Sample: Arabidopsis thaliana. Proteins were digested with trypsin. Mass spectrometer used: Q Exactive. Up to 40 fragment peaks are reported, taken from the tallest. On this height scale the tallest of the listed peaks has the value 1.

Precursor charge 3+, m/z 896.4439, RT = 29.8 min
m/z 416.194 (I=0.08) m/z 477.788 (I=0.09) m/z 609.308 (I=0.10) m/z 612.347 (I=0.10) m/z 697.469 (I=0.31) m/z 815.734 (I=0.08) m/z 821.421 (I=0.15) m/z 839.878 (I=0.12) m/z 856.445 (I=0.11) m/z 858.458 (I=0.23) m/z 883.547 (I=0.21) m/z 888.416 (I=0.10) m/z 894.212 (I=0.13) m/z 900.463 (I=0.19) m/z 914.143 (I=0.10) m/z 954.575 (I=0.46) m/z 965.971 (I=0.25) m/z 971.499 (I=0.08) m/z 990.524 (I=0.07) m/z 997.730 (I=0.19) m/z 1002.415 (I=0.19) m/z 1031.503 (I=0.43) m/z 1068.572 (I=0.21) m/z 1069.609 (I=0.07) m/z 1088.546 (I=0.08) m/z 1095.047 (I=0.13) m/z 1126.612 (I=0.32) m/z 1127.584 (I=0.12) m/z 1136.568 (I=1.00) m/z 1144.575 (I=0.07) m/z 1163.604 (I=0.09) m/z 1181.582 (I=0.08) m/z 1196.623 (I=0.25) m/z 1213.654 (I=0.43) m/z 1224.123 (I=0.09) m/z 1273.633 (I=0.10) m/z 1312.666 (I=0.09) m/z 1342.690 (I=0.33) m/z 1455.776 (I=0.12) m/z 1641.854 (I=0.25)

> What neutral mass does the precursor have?
2686.310 Da, which is the difference m/z − 1.00728 multiplied by 3.

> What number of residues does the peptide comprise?
Residues: 26.

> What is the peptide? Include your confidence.
MGINPIMMSAGELESGN[+0.9840]AGEPAKLIR (prob. 99%)

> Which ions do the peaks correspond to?
416.194 = b4, 477.788 = y9^2, 609.308 = b6-17, 697.469 = y6, 821.421 = y16^2, 883.547 = y8, 888.416 = b8, 900.463 = y18^2, 954.575 = y9, 965.971 = y19^2, 1031.503 = y20^2, 1069.609 = y10, 1126.612 = y11, 1127.584 = y22-18^2, 1136.568 = y22^2, 1196.623 = y12-17, 1213.654 = y12, 1342.690 = y13, 1455.776 = y14, 1641.854 = y16

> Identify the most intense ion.
It is y22^2 at m/z 1136.568: the last 22 residues (PIMMSAGELESGNAGEPAKLIR), charge 2+.

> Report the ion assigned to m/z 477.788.
At m/z 477.788: y9^2, corresponding to the last 9 residues (AGEPAKLIR), charge 2+.